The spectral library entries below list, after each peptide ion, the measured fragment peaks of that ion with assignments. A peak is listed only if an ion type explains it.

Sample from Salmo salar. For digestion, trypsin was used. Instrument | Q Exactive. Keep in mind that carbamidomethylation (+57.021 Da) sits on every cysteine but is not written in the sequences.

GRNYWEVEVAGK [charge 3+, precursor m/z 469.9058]
159.09,100.0%(Imm-W) 204.13,70.4%(y2+) 275.17,97.5%(y3+) 328.17,43.6%(b3+) 358.16,11.4%(int(EVE))
374.24,54.5%(y4+) 463.24,64.9%(a4+) 485.27,22.4%(y5-H2O+) 491.24,69.7%(b4+) 503.28,52.5%(y5+)
602.35,42.7%(y6+) 649.32,37.0%(a5+) 677.31,50.2%(b5+) 713.38,14.6%(y7-H2O+) 731.39,20.8%(y7+)
778.36,30.4%(a6+) 806.36,61.6%(b6+)
Posterior probability: 99%

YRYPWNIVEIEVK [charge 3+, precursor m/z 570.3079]
201.12,16.2%(int(VE-CO)) 215.14,19.1%(int(EI-CO)) 229.12,36.1%(int(VE)) 243.13,26.0%(int(EI)) 246.18,41.4%(y2+)
284.14,12.5%(int(PW)) 303.14,30.6%(b2-NH3+) 320.17,33.3%(b2+) 342.20,25.2%(int(IVE)) 357.21,25.9%(y3-H2O+)
375.22,14.0%(y3+) 398.18,7.8%(int(PWN)) 440.71,12.8%(b6++) 455.24,10.6%(a3+) 471.24,25.0%(int(VEIE))
483.23,56.4%(b3+) 488.31,30.3%(y4+) 497.25,7.6%(b7++) 561.25,5.1%(int(YPWN)) 580.29,6.2%(b4+)
599.34,13.5%(y5-H2O+) 617.35,51.8%(y5+) 716.42,68.2%(y6+) 738.37,22.3%(a5+) 766.37,32.1%(b5+)
829.50,12.7%(y7+) 852.41,19.8%(a6+) 880.41,100.0%(b6+) 943.54,7.4%(y8+) 965.50,21.8%(a7+)
976.47,4.7%(b7-NH3+) 993.50,8.6%(b7+)
Posterior probability: 99%

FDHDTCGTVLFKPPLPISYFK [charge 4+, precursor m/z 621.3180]
183.15,34.1%(int(PL-CO)) 201.12,16.3%(int(TV)) 211.14,14.3%(int(PL)) 253.09,21.3%(int(DH)) 276.17,30.0%(y2-H2O+)
294.18,33.5%(y2+) 298.18,17.4%(int(PIS)) 308.20,21.8%(int(PPL)) 323.21,8.4%(int(KPP)) 377.71,31.5%(y6++)
400.16,14.7%(b3+) 436.29,8.9%(int(KPPL)) 461.24,12.0%(int(PISY)) 486.31,9.8%(int(LFKP)) 508.31,17.4%(int(PLPIS))
515.19,19.6%(b4+) 531.31,46.1%(y9++) 544.28,54.8%(y4+) 595.35,7.7%(y10++) 598.22,12.7%(b5-H2O+)
616.24,19.7%(b5+) 657.36,24.8%(y5+) 754.41,100.0%(y6+) 759.86,10.9%(b13++) 833.28,16.3%(b7+)
867.49,7.8%(y7+) 916.33,37.9%(b8-H2O+) 934.34,23.5%(b8+) 964.55,21.7%(y8+) 1015.39,17.1%(b9-H2O+)
1033.40,15.2%(b9+) 1061.60,92.1%(y9+) 1146.49,12.0%(b10+)
Posterior probability: 99%

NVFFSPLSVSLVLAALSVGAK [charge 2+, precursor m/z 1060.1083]
186.12,66.5%(a2+) 214.12,81.3%(b2+) 267.15,18.0%(int(FF-CO)) 280.17,17.0%(int(SPL-H2O)) 295.14,18.8%(int(FF))
298.17,16.7%(int(SPL)) 361.19,100.0%(b3+) 461.27,18.1%(y5+) 491.23,5.0%(b4-NH3+) 508.25,7.5%(b4+)
574.35,11.6%(y6+) 595.29,9.4%(b5+) 645.40,15.4%(y7+) 716.44,19.8%(y8+) 829.51,18.9%(y9+)
928.57,24.2%(y10+) 1041.66,14.9%(y11+) 1128.68,53.4%(y12+) 1227.75,19.3%(y13+) 1314.80,22.8%(y14+)
1385.76,41.4%(b13-H2O+) 1427.86,4.1%(y15+) 1524.92,70.9%(y16+) 1611.94,24.3%(y17+) 1759.01,14.9%(y18+)
Posterior probability: 99%

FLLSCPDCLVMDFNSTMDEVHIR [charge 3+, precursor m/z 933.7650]
175.12,28.3%(y1+) 233.16,100.0%(a2+) 261.16,92.3%(b2+) 373.12,25.7%(int(CPD)) 425.26,16.5%(y3+)
486.20,17.2%(int(PDCL)) 653.38,17.3%(y5+) 768.39,27.0%(y6+) 1000.49,21.3%(y8+) 1087.52,63.3%(y9+)
1201.57,55.4%(y10+) 1348.62,25.2%(y11+) 1463.64,20.5%(y12+) 1594.70,59.6%(y13+)
Posterior probability: 90%